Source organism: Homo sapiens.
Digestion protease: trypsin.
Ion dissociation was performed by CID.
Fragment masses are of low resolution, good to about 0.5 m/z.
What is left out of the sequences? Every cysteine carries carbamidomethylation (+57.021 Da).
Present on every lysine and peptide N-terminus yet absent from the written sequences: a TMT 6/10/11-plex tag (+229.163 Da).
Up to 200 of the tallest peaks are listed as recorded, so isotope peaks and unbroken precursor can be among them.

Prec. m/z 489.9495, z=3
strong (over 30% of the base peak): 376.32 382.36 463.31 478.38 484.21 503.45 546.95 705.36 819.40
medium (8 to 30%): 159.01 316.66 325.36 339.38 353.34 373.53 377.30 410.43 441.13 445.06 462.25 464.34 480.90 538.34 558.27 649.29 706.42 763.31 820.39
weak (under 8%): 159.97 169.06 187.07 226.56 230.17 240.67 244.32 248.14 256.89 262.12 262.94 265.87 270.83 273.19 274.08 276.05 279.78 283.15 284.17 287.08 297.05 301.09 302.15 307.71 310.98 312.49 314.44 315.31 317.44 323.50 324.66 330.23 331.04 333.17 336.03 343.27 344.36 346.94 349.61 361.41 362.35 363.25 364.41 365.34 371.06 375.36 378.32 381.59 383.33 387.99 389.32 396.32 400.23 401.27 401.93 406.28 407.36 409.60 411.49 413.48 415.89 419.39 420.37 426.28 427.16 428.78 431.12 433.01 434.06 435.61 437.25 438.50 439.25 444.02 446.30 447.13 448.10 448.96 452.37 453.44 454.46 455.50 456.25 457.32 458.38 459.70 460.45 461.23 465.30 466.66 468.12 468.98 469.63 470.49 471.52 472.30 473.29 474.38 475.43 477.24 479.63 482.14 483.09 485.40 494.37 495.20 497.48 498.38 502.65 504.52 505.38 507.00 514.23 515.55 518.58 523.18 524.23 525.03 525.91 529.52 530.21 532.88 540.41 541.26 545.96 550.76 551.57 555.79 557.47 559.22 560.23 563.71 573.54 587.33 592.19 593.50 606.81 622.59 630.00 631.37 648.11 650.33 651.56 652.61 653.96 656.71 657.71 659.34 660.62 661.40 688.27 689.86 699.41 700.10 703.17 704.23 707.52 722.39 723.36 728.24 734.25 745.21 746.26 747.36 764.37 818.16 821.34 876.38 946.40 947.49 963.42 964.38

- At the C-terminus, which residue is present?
  K, lysine.

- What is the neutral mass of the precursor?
  1466.827 Da, found by subtracting 1.00728 from the m/z and multiplying the difference by 3.

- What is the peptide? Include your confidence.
  INTFNWSK
P(correct): 0.99

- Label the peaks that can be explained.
  159.01: W immonium; 325.36: y3^2+; 343.27: b1; 353.34: b4^2+; 376.32: y1; 382.36: y4^2+; 401.27: b5-18^2+; 410.43: b5^2+; 439.25: b2-18; 457.32: b2; 458.38: b2 M+1; 463.31: y2; 464.34: y2 M+1; 484.21: prec-18^3+; 503.45: b6^2+; 546.95: b7^2+; 558.27: b3; 559.22: b3 M+1; 631.37: y3-18; 649.29: y3; 650.33: y3 M+1; 705.36: b4; 706.42: b4 M+1; 763.31: y4; 764.37: y4 M+1; 819.40: b5; 820.39: b5 M+1